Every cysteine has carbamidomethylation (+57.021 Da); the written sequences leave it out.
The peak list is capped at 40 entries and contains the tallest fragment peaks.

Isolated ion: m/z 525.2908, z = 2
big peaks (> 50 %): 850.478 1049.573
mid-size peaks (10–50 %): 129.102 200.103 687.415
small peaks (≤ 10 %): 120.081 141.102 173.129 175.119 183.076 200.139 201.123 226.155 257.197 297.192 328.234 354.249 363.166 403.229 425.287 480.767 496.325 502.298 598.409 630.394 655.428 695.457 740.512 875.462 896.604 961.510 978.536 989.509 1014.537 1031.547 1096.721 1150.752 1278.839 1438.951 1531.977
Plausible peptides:
  AQYGKVIDR - very strong
Molecular formula: C46H76N14O14 | Calculated mass: 1048.5665 Da | Precursor mass error: +0.5 ppm | Explained intensity: 72% | Species: Homo sapiens | Measured neutral mass: 1048.567 Da
Ions assigned: 175.119 y1 | 183.076 b2-NH3 | 200.103 b2 | 363.166 b3 | 403.229 y3 | 480.767 y8-H2O²⁺ | 502.298 y4 | 630.394 y5 | 687.415 y6 | 850.478 y7 | 875.462 b8 | 961.510 y8-NH3 | 978.536 y8 | 1049.573 precursor

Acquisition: The sample was prepared from Homo sapiens. Sample details: strain: Jurkat; material: cells; health: T-cell acute lymphoblastic leukemia; treatment: lysis with sodium deoxycholate; dose: 0.25% (w/v); extract: HLA class I immunoprecipitation (W6/32); fraction: pooled odd fractions. Proteolytic digestion was not part of the sample preparation. Data were collected on Orbitrap Fusion Lumos.